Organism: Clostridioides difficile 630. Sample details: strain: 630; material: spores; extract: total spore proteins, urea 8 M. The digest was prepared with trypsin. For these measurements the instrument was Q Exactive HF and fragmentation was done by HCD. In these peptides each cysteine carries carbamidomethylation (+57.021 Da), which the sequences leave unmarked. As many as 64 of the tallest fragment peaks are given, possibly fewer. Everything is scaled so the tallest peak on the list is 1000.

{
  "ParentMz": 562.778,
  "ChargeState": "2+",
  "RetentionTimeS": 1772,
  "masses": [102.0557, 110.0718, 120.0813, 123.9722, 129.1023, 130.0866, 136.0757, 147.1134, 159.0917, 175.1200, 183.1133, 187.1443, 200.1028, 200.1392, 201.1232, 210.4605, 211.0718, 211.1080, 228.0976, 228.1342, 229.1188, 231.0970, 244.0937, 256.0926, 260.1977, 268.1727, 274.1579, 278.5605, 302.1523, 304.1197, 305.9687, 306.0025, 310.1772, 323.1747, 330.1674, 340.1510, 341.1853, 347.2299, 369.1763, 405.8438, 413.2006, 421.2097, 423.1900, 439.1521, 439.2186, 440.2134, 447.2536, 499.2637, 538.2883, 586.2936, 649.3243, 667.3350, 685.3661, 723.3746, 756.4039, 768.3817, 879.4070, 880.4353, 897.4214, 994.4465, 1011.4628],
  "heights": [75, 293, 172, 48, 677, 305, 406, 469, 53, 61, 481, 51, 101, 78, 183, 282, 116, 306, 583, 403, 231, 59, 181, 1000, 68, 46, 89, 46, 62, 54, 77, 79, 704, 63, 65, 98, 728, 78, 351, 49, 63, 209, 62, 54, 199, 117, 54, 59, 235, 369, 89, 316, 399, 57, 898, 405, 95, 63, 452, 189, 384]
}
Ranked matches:
- LNETEVEYK (prob. 0.99)
Mods: none | Intensity explained: 45% | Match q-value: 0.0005 | From protein: Transcriptional regulator, RpiR family (CD630_04660, Q188Q6) | Position in protein: 72-80 | Order taken from the database: none
Explained peaks:
310.1772: y2
129.1023: y1-H2O
147.1134: y1
897.4214: y7
136.0757: Y immonium
768.3817: y6
228.1342: b2
1011.4628: y8
667.3350: y5
211.1080: b2-NH3
130.0866: y1-NH3
538.2883: y4
421.2097: y3-H2O
439.2186: y3
994.4465: y8-NH3
440.2134: b4-H2O
340.1510: b3-NH3
879.4070: y7-H2O
649.3243: y5-H2O
200.1392: a2
102.0557: E immonium
330.1674: internal TEV